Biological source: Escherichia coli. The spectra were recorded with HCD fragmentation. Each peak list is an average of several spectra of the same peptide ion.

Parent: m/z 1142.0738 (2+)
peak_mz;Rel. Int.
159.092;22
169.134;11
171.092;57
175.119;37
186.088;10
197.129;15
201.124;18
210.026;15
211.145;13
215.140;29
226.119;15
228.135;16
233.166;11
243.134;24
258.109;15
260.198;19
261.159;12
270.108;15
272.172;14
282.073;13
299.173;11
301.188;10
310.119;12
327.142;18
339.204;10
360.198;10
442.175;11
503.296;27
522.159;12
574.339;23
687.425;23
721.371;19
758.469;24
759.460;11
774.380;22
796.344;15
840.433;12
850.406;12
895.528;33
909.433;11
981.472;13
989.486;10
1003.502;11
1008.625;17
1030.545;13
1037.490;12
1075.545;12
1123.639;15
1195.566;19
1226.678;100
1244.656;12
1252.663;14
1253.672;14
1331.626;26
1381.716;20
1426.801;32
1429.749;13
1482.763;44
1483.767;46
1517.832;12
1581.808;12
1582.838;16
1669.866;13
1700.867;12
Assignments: 260.20 = y2 +LK; 503.30 = y4 +GW; 574.34 = y5 +A; 687.43 = y6 +L; 758.47 = y7 +A; 895.53 = y8 +H; 1008.63 = y9 +I; 1123.64 = y10 +D; 1252.66 = y11 +E; 1381.72 = y12 +E; 1482.76 = y13 +T; 1581.81 = y14 +V; 1003.50 = b18-H2O++; 159.09 = imm(W); 759.46 = y7 isotope; 1253.67 = y11 isotope; 1483.77 = y13 isotope; 1582.84 = y14 isotope
First choice: WQDGKSVTEEDIHALAGWLK
Estimated probability: 99%
PTMs: none
Monoisotopic mass: 2282.1331 Da
Explained intensity: 32%
Residues the ladder does not order: W1-S6, G17-W18, L19-K20